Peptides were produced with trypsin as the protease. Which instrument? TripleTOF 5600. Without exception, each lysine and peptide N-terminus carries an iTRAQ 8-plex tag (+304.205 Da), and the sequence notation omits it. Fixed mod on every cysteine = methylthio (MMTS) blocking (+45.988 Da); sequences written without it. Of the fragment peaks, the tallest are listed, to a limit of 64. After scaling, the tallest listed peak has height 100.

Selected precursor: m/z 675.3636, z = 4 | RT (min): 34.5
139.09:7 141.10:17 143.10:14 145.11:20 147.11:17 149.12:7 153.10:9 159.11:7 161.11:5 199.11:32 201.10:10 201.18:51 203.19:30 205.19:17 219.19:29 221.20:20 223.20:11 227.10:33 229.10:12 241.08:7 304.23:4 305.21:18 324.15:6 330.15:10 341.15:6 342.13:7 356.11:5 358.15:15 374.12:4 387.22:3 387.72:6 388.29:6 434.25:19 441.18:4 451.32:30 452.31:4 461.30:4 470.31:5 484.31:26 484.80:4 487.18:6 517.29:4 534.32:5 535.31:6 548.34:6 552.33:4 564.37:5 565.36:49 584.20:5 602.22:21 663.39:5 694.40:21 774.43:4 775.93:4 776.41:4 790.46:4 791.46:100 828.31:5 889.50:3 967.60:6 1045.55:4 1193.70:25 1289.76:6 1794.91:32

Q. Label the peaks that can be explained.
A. y1 at 451.32; y2 at 565.36; y3 at 694.40; y4 at 791.46; b1 at 434.25; b2 at 535.31; b3 at 967.60; b3^2+ at 484.31; b5 at 1193.70; b8^2+ at 775.93; b10 at 1794.91; y2-17 at 548.34; y4-17 at 774.43; y4-18^2+ at 387.22; y4-17^2+ at 387.72; b2-18 at 517.29; internal PEP at 324.15

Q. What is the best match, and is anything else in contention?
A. ETKPEPMEEDLPENK, almost certain, 99%